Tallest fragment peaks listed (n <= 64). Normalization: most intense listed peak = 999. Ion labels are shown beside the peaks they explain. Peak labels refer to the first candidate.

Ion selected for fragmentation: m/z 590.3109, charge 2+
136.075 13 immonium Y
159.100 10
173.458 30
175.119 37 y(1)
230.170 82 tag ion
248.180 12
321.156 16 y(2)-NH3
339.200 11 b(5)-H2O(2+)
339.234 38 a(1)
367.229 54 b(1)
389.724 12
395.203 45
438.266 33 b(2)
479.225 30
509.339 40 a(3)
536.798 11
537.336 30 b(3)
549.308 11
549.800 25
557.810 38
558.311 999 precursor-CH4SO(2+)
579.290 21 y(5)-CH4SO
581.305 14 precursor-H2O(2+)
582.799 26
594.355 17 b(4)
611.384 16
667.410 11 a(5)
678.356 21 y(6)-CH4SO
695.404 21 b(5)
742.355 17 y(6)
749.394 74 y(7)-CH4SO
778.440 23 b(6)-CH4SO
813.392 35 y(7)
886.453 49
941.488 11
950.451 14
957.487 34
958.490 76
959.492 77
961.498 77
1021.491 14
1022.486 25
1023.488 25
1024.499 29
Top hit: (tmt)-HAVGTM(ox)YR
Estimated probability: 99%
Modified residues: a TMT 6/10/11-plex tag on the N-terminus and oxidation on M6; Elemental formula: C48[13C]4H83N14[15N]O14S; Calculated monoisotopic mass: 1178.6069 Da; Error: +0.3 ppm; Matched intensity: 70%; Bonds covered: 6 of 7; Source protein: Mitochondrial thiamine pyrophosphate carrier (SLC25A19, Q9HC21); Location: 160-167; Species: Homo sapiens; Precursor neutral mass: 1178.607 Da; Order not shown by the fragments: M6-Y7

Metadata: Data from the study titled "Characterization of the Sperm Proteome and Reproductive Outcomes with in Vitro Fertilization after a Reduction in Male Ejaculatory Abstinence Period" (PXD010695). The sample comes from Homo sapiens. Sample conditions: material: sperm from semen; clinical group: normal. Digest: trypsin. Precursors were fragmented using HCD; instrument: Orbitrap Fusion.